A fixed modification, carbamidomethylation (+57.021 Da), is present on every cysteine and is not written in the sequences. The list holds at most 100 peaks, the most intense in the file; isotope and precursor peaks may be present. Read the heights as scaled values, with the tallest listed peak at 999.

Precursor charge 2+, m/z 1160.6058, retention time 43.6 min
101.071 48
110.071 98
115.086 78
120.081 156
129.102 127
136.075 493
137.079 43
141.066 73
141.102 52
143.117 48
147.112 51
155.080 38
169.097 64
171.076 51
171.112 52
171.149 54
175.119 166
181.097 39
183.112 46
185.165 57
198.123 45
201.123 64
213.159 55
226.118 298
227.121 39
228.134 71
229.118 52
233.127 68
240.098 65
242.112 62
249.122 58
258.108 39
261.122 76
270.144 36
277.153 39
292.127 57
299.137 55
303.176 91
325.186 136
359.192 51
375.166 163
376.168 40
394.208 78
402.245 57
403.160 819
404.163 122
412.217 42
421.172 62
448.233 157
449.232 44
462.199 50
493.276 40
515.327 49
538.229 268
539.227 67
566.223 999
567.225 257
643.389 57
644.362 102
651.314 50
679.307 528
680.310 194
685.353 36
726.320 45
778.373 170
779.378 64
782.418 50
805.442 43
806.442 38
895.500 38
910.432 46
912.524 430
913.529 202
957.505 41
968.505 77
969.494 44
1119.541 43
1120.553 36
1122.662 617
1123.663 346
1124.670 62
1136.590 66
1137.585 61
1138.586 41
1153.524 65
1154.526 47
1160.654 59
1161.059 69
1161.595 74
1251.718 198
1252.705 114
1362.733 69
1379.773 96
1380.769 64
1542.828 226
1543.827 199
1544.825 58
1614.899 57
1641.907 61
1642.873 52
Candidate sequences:
1. [-17.0265]-QQYYLVYQEPIPTAQLVQR (prob. 99%)
Theoretical neutral mass: 2319.1899 Da
Share of listed intensity explained: 66%
Protein: Proteasome subunit alpha type-2 (PSMA2, P25787)
Species: Homo sapiens
Precursor neutral mass: 2319.197 Da
What each peak is:
imm(Q) 101.071
imm(Y) 136.075
imm(Y) M+1 137.079
y(1) 175.119
int(LV-CO) 185.165
int(LV) 213.159
int(VQ) 228.134
b(2) 240.098
int(QE) 258.108
int(PTA) 270.144
int(YL) 277.153
int(QY) 292.127
y(2) 303.176
a(3) 375.166
a(3) M+1 376.168
y(3) 402.245
b(3) 403.160
b(3) M+1 404.163
int(YQE) 421.172
y(4) 515.327
a(4) 538.229
a(4) M+1 539.227
b(4) 566.223
b(4) M+1 567.225
y(5) 643.389
a(5) 651.314
b(5) 679.307
b(5) M+1 680.310
b(6) 778.373
b(6) M+1 779.378
y(8)-NH3 895.500
y(8) 912.524
y(8) M+1 913.529
y(10) 1122.662
y(10) M+1 1123.663
y(10) M+2 1124.670
y(12)-NH3 1362.733
y(12) 1379.773
y(12) M+1 1380.769
y(13) 1542.828
y(13) M+1 1543.827
y(13) M+2 1544.825
y(14) 1641.907

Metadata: The sample derives from Homo sapiens. Sample conditions: run type: fraction series; strain: MHCC97H; material: cells; health: hepatocellular carcinoma; method: Q Exactive, data-dependent LC-MS/MS. Which fragmentation method? HCD.